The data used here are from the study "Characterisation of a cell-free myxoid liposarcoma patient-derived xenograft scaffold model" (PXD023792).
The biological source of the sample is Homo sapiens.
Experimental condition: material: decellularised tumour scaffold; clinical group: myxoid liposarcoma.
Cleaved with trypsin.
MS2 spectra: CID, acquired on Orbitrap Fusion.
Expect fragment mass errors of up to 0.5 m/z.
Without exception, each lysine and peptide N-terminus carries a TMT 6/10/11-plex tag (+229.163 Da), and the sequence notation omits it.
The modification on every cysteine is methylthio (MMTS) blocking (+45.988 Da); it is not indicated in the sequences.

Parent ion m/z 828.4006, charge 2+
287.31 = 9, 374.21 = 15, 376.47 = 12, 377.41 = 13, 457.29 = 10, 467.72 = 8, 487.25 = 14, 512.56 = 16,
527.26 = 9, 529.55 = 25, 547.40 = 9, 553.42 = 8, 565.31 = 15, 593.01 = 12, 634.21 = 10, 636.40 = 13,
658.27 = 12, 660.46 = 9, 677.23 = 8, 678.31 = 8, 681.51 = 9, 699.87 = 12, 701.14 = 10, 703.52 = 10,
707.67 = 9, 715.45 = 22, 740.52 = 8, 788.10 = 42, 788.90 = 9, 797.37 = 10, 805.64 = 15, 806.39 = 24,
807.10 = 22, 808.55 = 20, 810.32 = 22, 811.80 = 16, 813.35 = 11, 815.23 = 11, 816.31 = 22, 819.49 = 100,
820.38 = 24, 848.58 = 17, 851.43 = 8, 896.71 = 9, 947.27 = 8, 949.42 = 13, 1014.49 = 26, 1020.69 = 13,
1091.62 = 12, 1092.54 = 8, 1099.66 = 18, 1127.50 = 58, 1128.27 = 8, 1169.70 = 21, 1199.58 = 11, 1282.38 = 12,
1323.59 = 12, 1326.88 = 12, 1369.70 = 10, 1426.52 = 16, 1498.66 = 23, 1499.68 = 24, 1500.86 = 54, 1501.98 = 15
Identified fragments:
* 529.55 = y(5)
* 848.58 = y(8) +CGL
* 949.42 = y(9) +T
* 1020.69 = y(10) +A
* 1169.70 = y(11) +C
* 1369.70 = y(13) +SL
* 287.31 = b(1) +G
* 374.21 = b(2) +S
* 487.25 = b(3) +L
* 636.40 = b(4) +C
* 707.67 = b(5) +A
* 808.55 = b(6) +T
* 1014.49 = b(8) +CG
* 1127.50 = b(9) +L
* 1323.59 = b(11) +PV
* 681.51 = y(7)-H2O
* 819.49 = p-H2O 2+
Sequence: GSLCATCGLPVTGR [very strong, 99%]
Modified residues: only the fixed ones; Calculated monoisotopic mass: 1654.7866 Da; Mass error: +0.0 ppm; Matched intensity: 36%; Bonds covered: 9 of 13; Protein's organism: Homo sapiens; Precursor neutral mass: 1654.787 Da; Residues the ladder does not order: C7-G8, P10-V11, T12-R14